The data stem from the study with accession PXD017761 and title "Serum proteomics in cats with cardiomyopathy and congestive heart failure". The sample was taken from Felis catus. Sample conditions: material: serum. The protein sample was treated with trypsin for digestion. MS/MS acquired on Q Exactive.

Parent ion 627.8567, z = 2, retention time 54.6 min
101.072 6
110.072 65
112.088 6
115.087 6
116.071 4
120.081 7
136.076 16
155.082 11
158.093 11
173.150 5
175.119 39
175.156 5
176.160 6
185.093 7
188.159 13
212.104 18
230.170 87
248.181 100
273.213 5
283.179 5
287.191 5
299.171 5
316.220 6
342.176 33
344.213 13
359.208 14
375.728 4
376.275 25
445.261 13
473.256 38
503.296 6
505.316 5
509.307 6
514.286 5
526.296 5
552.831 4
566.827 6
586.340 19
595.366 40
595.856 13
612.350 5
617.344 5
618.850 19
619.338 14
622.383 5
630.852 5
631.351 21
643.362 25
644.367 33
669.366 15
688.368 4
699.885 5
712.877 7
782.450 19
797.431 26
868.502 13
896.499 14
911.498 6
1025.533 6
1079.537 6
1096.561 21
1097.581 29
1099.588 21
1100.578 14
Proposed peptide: (+229.16)-NELGPGVPSR
Certainty: 0.99
Elemental formula: C51[13C]4H92N15[15N]O17
Theoretical neutral mass: 1253.6931 Da
Bond coverage: 7 of 9
Protein: Ig-like domain-containing protein (VPREB3, A0ABI7ZXT2)
Protein's organism: Felis catus
Order taken from the database: P5-G6, P8-S9
Fragment annotation: 112.09 [immonium R-NH3]; 158.09 [y_1-NH3]; 175.12 [y_1]; 212.10 [int. GPG]; 230.17 [whole tag]; 316.22 [a_1]; 342.18 [y_3-NH3]; 344.21 [b_1]; 359.21 [y_3]; 445.26 [a_2]; 473.26 [b_2]; 586.34 [b_3]; 612.35 [y_6]; 618.85 [prec-H2O²⁺]; 619.34 [prec-NH3²⁺]; 643.36 [b_4]; 669.37 [y_7]; 782.45 [y_8]; 797.43 [b_6]; 896.50 [b_7]; 911.50 [y_9]